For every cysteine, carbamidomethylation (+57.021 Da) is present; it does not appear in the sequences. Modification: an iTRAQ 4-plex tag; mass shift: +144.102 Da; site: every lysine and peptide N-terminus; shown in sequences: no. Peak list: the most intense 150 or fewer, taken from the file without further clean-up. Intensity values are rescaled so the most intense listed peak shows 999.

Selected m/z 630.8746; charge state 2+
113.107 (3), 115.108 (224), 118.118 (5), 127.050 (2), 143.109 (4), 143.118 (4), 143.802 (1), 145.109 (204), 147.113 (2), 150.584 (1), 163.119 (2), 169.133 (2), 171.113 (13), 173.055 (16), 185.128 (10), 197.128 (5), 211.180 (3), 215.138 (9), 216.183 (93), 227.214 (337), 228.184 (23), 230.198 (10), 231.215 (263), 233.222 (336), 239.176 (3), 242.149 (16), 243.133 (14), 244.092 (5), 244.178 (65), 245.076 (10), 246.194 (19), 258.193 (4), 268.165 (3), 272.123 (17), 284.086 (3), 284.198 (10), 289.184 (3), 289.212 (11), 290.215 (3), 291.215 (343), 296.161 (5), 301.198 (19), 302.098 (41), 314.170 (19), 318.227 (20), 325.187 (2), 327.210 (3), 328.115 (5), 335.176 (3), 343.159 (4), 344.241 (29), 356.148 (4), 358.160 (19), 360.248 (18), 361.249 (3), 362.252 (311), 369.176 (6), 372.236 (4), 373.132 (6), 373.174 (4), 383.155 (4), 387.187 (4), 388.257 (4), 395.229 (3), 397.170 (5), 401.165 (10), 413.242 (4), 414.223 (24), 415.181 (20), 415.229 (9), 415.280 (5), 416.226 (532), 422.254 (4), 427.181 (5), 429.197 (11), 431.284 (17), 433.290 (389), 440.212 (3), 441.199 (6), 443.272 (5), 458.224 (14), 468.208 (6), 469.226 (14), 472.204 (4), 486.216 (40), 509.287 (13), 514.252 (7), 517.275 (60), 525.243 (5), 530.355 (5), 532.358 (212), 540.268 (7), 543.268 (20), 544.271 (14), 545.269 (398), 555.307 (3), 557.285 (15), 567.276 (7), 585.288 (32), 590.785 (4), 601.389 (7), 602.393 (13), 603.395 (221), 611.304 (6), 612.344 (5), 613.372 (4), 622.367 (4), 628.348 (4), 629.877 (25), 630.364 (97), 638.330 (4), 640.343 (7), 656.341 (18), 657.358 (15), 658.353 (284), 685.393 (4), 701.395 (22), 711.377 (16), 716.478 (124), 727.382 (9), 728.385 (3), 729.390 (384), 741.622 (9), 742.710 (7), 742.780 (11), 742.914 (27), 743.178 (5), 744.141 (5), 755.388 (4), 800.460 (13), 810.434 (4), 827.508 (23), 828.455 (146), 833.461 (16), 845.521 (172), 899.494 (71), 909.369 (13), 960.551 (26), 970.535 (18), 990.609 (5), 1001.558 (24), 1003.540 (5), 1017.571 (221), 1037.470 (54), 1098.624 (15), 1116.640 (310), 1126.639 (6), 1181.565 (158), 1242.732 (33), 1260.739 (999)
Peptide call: VGDELAVAAK
Assignment confidence: 0.99
PTMs: only the fixed ones
Molecular formula: C50[13C]6H97N13[15N]2O17
Cleavages seen: 9 of 9
Species: Neisseria gonorrhoeae
Measured neutral mass: 1259.735 Da
Assignments: 115.108 = reporter ion; 143.118 = int. AV-CO; 145.109 = tag ion; 171.113 = int. AV; 173.055 = int. GD; 185.128 = int. LA; 215.138 = int. EL-CO; 216.183 = a1; 242.149 = int. AVA; 243.133 = int. EL; 244.178 = b1; 245.076 = int. DE; 284.086 = int. GDE-H2O; 284.198 = int. LAV; 291.215 = y1; 296.161 = int. ELA-H2O; 301.198 = b2; 302.098 = int. GDE; 314.170 = int. ELA; 344.241 = y2-H2O; 358.160 = int. DEL; 362.252 = y2; 413.242 = int. ELAV; 415.181 = int. GDEL; 415.280 = y3-H2O; 416.226 = b3; 429.197 = int. DELA; 433.290 = y3; 509.287 = y9²⁺; 517.275 = a4; 532.358 = y4; 545.269 = b4; 603.395 = y5; 622.367 = precursor-NH3²⁺; 640.343 = b5-H2O; 658.353 = b5; 701.395 = a6; 711.377 = b6-H2O; 716.478 = y6; 729.390 = b6; 800.460 = a7; 827.508 = y7-H2O; 828.455 = b7; 845.521 = y7; 899.494 = b8; 960.551 = y8; 970.535 = b9; 1017.571 = y9; 1260.739 = precursor

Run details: Source organism: Neisseria gonorrhoeae. The digestion used trypsin. What were the spectra measured on? Q Exactive.